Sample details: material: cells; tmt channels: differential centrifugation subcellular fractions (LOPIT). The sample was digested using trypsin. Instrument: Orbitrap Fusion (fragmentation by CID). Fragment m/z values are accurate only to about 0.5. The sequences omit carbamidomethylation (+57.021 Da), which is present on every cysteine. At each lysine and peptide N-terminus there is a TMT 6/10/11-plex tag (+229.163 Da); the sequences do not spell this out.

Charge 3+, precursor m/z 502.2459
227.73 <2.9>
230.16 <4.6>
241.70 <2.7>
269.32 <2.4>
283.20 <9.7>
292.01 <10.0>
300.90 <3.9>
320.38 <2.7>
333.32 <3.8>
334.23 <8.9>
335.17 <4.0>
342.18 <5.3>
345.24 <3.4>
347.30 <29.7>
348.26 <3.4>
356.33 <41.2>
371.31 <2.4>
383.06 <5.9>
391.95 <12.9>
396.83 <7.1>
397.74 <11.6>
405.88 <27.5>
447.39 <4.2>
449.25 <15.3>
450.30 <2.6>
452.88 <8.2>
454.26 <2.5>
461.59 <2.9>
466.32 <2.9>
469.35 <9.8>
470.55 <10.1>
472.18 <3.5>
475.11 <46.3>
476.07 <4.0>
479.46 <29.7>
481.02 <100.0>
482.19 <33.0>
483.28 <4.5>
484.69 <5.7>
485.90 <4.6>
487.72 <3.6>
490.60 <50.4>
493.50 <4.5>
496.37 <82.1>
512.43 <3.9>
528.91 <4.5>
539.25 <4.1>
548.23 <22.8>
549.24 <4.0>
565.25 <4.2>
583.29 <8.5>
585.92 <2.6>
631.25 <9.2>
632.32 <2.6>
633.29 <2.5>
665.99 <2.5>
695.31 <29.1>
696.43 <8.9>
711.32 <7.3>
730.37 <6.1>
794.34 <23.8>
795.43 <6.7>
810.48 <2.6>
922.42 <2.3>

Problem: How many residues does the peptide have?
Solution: 10 amino acid residues.

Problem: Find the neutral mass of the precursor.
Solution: 1503.716 Da, where the mass equals 3 times (m/z − 1.00728).

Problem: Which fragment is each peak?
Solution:
| m/z | ion |
|---|---|
| 449.25 | y3 |
| 548.23 | y4 |
| 695.31 | y5 |
| 794.34 | y6 |
| 397.74 | y6^2 |
| 922.42 | y7 |
| 345.24 | b1 |
| 583.29 | b3 |
| 292.01 | b3^2 |
| 711.32 | b4 |
| 356.33 | b4^2 |
| 810.48 | b5 |
| 405.88 | b5^2 |
| 479.46 | b6^2 |
| 528.91 | b7^2 |
| 585.92 | b8^2 |
| 565.25 | b3-H2O |
| 454.26 | a2 |
| 496.37 | p-H2O^3 |
| 450.30 | y3 13C |
| 549.24 | y4 13C |
| 696.43 | y5 13C |
| 795.43 | y6 13C |

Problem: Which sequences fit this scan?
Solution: DHTQVM[Oxidation]VNCR
Assignment confidence: 0.99

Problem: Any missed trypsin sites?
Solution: No.

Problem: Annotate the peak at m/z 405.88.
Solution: Peak at m/z 405.88, assigned b5^2: the first 5 residues (DHTQV), charge 2+.

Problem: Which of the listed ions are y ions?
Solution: y3, y4, y5, y6 and y7.

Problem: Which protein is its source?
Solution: Small nuclear ribonucleoprotein Sm D2 (PAPYR_5668, A0ABQ8UGW1), residues 37 to 46.